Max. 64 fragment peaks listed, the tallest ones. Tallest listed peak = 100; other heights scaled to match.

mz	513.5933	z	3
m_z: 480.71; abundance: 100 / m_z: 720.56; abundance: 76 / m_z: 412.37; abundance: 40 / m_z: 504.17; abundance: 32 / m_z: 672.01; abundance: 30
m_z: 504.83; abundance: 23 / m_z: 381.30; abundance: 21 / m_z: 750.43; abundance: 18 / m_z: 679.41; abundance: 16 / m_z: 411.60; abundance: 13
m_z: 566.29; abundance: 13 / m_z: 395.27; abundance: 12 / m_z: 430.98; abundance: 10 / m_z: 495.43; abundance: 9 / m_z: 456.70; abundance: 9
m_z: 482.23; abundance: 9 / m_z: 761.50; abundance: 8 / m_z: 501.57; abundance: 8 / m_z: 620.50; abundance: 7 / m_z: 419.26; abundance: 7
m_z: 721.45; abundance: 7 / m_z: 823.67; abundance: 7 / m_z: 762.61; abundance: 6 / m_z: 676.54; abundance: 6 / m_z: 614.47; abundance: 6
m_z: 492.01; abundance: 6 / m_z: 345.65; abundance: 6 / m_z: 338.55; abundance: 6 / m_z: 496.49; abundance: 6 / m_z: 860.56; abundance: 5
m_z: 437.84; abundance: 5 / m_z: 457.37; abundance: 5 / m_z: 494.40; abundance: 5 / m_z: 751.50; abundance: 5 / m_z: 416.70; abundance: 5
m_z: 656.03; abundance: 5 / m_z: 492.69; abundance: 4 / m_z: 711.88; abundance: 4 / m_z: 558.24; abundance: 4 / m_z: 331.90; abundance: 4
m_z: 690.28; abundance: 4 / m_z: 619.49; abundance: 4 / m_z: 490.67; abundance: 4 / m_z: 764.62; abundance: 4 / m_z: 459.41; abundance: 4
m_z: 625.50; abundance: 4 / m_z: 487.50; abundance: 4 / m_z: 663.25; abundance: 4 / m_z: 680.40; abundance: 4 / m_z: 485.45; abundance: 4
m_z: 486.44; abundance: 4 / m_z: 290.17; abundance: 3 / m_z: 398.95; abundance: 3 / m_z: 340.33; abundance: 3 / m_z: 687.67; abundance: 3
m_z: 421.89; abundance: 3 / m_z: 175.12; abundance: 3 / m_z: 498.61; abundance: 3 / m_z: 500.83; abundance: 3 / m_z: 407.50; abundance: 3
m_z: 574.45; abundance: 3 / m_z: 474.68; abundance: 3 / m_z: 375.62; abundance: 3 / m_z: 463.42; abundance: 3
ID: VPDIHNIALM(+15.99)EDR
Certainty: 0.99
Mods: oxidation on M10
Calculated monoisotopic mass: 1537.7559 Da
Matched intensity: 50%
Bond coverage: 10 of 12
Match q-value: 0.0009
Order not fixed by the main ion series: I4-N6
What each peak is: 175.12 y1, 290.17 y2, 395.27 b7(2+), 419.26 y3, 430.98 b8(2+), 480.71 y12(3+), 566.29 y4, 614.47 y10(2+), 625.50 b11(2+), 672.01 y11(2+), 676.54 b6, 679.41 y5, 680.40 y5+i, 720.56 y12(2+), 750.43 y6, 751.50 y6+i, 761.50 a7, 860.56 b8

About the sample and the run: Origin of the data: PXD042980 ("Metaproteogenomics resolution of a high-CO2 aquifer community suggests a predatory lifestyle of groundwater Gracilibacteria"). Sample conditions: organism: groundwater microbial community; material: filtered groundwater biomass; setting: high-CO2 cold-water geyser groundwater; extract: SDS protein extract, in-gel tryptic digest. The enzyme used for digestion was trypsin. Acquisition: CID on LTQ Orbitrap Elite. The fragment scans are low resolution (about ±0.5 m/z).